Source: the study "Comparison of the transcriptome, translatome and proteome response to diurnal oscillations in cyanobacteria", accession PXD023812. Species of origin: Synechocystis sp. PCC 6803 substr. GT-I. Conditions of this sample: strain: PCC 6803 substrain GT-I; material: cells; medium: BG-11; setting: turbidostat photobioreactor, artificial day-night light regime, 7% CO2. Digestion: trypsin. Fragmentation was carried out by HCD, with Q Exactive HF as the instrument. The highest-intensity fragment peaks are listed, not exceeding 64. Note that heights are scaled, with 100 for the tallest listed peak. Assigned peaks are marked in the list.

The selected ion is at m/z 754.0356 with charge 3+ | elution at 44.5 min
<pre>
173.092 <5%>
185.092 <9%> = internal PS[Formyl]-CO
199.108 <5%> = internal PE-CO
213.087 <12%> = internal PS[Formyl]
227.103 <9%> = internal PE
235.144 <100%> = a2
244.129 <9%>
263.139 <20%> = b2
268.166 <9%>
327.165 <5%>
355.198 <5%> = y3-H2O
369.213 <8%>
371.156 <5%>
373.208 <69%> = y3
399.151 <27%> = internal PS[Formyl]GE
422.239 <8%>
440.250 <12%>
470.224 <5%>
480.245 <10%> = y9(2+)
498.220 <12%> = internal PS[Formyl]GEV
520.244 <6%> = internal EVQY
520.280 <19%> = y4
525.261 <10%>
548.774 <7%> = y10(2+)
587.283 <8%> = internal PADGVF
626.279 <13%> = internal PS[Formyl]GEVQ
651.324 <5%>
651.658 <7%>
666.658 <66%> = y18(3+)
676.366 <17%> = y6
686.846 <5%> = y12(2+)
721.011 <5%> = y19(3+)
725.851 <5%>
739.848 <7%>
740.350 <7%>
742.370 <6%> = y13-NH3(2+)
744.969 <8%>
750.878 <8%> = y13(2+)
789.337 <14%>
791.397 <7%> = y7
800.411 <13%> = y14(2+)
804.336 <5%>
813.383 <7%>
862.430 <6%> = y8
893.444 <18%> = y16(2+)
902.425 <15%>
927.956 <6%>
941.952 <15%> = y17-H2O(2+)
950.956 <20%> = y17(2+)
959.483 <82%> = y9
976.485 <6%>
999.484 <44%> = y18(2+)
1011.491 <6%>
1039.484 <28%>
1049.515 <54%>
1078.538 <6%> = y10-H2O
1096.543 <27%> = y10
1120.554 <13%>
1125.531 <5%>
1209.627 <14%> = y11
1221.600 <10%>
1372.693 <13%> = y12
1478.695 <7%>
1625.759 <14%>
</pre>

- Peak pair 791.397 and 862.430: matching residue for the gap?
  For a gap of 71.033, the match is alanine (A), with residue mass 71.037.

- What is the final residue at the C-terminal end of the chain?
  That is lysine (K).

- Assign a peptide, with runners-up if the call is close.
  VYPS[Formyl]GEVQYLHPADGVFPEK
Assignment confidence: 90%
Lower-ranked matches: n/a